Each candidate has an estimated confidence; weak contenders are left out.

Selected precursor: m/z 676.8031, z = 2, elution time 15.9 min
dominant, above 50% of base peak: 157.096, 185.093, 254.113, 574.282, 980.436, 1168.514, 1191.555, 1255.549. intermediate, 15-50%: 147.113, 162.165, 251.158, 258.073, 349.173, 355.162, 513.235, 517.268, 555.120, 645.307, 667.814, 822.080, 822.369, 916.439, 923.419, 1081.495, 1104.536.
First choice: PSSTGTTM[Oxidation]GPASDK (very strong, 99%)
PTMs: oxidation on M8
Calculated monoisotopic mass: 1351.5926 Da
Bonds covered: 10 of 13
Protein: Succinate dehydrogenase [ubiquinone] iron-sulfur subunit, mitochondrial (RvY_10068-1, A0A1D1VBI7)
Protein positions: 44-57
Measured neutral mass: 1351.592 Da
Residues whose order the peaks leave open: T7-M8, P10-A11, S12-D13
Peak assignments: 147.113 y(1) | 157.096 a(2) | 185.093 b(2) | 254.113 b(3)-H2O | 349.173 y(3) | 355.162 b(4)-H2O | 513.235 b(6)-H2O | 517.268 y(5) | 574.282 y(6) | 822.369 y(8) | 916.439 y(10)-CH4SO | 923.419 y(9) | 980.436 y(10) | 1081.495 y(11) | 1168.514 y(12) | 1191.555 y(13)-CH4SO | 1255.549 y(13)

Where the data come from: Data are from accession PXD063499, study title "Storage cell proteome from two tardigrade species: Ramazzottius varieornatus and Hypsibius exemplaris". Species in the dataset: Ramazzottius varieornatus and Hypsibius exemplaris. Sample conditions: material: storage cells; treatment: starved 48 h. Digestion protease: trypsin. MS instrument: Orbitrap Exploris 480 | fragmentation: HCD.